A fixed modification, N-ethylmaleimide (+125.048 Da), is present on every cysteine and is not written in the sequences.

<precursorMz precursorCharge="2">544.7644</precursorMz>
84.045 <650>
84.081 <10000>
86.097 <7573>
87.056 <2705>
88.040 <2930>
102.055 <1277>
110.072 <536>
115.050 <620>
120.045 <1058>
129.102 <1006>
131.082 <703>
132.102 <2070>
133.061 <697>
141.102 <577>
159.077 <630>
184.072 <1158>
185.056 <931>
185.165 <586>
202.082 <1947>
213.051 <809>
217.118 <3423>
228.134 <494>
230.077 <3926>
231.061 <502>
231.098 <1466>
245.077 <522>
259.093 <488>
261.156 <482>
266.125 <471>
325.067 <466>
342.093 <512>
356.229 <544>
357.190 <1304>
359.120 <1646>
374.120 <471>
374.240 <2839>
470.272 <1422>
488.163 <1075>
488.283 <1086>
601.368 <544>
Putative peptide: NDEELNK(gg)L, probability 99%
Mods: a diglycine remnant of ubiquitin on K7; Molecular formula: C44H73N13O19; Monoisotopic mass: 1087.5146 Da; Error: -0.3 ppm; Matched intensity: 62%; Bond coverage: 6 of 7; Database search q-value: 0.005; Peptide ends: one end was not made by the enzyme; Order not shown by the fragments: N1-D2
Peak annotations:
84.045 <650> (immonium E-H2O)
84.081 <10000> (n/a)
86.097 <7573> (immonium L/I)
87.056 <2705> (a1)
88.040 <2930> (immonium D)
102.055 <1277> (immonium E)
110.072 <536> (n/a)
115.050 <620> (n/a)
120.045 <1058> (n/a)
129.102 <1006> (n/a)
131.082 <703> (n/a)
132.102 <2070> (y1)
133.061 <697> (n/a)
141.102 <577> (n/a)
159.077 <630> (n/a)
184.072 <1158> (n/a)
185.056 <931> (n/a)
185.165 <586> (n/a)
202.082 <1947> (a2)
213.051 <809> (b2-NH3)
217.118 <3423> (n/a)
228.134 <494> (int(LN))
230.077 <3926> (b2)
231.061 <502> (n/a)
231.098 <1466> (int(EE-CO))
245.077 <522> (int(DE))
259.093 <488> (int(EE))
261.156 <482> (n/a)
266.125 <471> (n/a)
325.067 <466> (n/a)
342.093 <512> (b3-NH3)
356.229 <544> (y2-H2O)
357.190 <1304> (int(NK(gg)))
359.120 <1646> (b3)
374.120 <471> (int(DEE))
374.240 <2839> (y2)
470.272 <1422> (y3-H2O)
488.163 <1075> (b4)
488.283 <1086> (y3)
601.368 <544> (y4)

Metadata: Cleavage enzyme: trypsin. Fragment spectra were generated by HCD and measured on Q Exactive HF.